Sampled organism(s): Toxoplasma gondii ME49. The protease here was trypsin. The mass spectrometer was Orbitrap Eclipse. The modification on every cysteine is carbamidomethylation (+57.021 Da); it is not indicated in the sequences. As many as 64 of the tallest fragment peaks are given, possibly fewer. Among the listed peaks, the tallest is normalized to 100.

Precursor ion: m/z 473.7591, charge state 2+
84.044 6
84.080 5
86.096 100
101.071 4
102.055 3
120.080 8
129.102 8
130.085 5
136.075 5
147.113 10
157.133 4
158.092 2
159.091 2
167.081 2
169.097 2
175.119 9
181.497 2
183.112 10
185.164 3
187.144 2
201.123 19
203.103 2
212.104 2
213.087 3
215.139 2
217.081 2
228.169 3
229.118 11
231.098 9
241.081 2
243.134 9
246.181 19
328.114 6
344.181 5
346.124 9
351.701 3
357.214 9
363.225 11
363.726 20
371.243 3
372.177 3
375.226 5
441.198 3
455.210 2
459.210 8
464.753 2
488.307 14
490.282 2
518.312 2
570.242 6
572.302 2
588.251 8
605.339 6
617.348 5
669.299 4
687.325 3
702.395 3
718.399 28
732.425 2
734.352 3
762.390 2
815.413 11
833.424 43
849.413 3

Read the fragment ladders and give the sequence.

Neutral mass 945.504 Da (precursor m/z 473.7591, 2+).

The y series goes from the C-terminus, and its starting value is water plus a proton (19.018):
y1 147.113: +128.095 = K
y2 246.181: +99.068 = V
y3 375.226: +129.045 = E
y4 488.307: +113.081 = L/I
y5 617.348: +129.041 = E
y6 718.399: +101.051 = T
y7 833.424: +115.025 = D
From the final y ion to the whole peptide (MH+): 113.09 = L/I

In the b series, reading runs from the N-terminus and begins at a proton (1.007):
b2 229.118: +228.111 = perhaps D + L/I, or E + V, or M + P (order unknown)
b4 459.210: +230.092 = perhaps E + T, or M + V (order unknown)

The match is the peptide IDTELEVK. Its calculated mass is 945.502 Da. The steps do not tell L from I, so the letters chosen there are not shown by the ladders.

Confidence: almost certain
Marked peaks:
86.10 Imm-L/I
833.42 y7+
718.40 y6+
246.18 y2+
201.12 a2+
488.31 y4+
815.41 y7-H2O+
229.12 b2+
147.11 y1+
346.12 internal-DTE
357.21 y3-H2O+
243.13 internal-EL
231.10 internal-TE
459.21 b4+
129.10 y1-H2O+
328.11 internal-DTE-H2O
84.04 Imm-E-H2O
375.23 y3+
130.09 y1-NH3+
84.08 Imm-K-NH3
344.18 internal-TEL
617.35 y5+
213.09 internal-TE-H2O
441.20 b4-H2O+
102.06 Imm-E
372.18 internal-ELE
228.17 y2-H2O+
464.75 prec-H2O++
203.10 internal-TE-CO
217.08 internal-DT
215.14 internal-EL-CO